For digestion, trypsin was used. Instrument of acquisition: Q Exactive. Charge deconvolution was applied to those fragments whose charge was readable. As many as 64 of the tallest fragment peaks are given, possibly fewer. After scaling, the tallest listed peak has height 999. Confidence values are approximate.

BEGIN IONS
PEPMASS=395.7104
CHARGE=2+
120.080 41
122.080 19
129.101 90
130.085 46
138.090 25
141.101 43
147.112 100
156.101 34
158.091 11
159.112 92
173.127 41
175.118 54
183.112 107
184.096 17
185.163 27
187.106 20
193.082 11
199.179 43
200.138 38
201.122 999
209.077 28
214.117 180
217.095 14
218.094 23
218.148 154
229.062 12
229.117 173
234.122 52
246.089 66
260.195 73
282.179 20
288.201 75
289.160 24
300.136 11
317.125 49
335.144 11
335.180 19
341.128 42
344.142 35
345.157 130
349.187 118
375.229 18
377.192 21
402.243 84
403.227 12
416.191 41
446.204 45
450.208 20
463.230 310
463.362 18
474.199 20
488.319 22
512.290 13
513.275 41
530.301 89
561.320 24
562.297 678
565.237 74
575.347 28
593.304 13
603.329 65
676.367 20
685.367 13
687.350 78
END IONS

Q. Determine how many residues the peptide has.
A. 7 residues in total.

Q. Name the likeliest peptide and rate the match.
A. DLVNMAK
P(correct): 99%
Other possibilities: none found

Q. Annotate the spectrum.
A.
y1 147.11
y2 218.15
y3 349.19
y4 463.23
y5 562.30
b2 229.12
y1-H2O 129.10
y1-NH3 130.09
y2-H2O 200.14
y4-NH3 446.20
a2 201.12
internal VN 214.12
internal NM-CO 218.09
internal NM 246.09
internal NMA 317.13
internal VNM 345.16
internal VNMA 416.19

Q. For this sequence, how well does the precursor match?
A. The error is +1.0 ppm relative to the theoretical m/z of 395.7100.

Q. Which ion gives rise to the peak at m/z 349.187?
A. You are looking at y3 at m/z 349.187, which corresponds to the last 3 residues (MAK), charge 1+.

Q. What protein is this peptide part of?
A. rRNA 2'-O-methyltransferase fibrillarin 1 (FIB1, Q9FEF8), residues 183 to 189; it is shared, with other genes numbering 4.

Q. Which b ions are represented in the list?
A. b2.